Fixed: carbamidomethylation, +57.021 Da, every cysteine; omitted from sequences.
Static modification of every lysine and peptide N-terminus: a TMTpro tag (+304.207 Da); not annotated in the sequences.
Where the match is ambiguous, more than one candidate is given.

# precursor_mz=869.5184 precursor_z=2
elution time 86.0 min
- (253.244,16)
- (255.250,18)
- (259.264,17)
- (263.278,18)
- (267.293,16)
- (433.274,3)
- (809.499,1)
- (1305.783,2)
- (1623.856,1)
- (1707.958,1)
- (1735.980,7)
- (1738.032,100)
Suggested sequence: QPLGAASGTSLK
Confidence: toss-up, 60%
Not ruled out: none
Neutral mass: 1737.022 Da
Fragment assignments:
- (253.244,16) = unassigned
- (255.250,18) = unassigned
- (259.264,17) = unassigned
- (263.278,18) = unassigned
- (267.293,16) = unassigned
- (433.274,3) = b1
- (809.499,1) = y5
- (1305.783,2) = y11
- (1623.856,1) = unassigned
- (1707.958,1) = unassigned
- (1735.980,7) = unassigned
- (1738.032,100) = parent

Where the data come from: Biological source: Cricetulus griseus. Sample details: run type: fraction series; strain: CHO-K1 GS; material: cells; extract: tryptic peptides, high pH reversed-phase fraction; fraction: fraction 4. Digestion enzyme: trypsin. The instrument used was timsTOF Pro.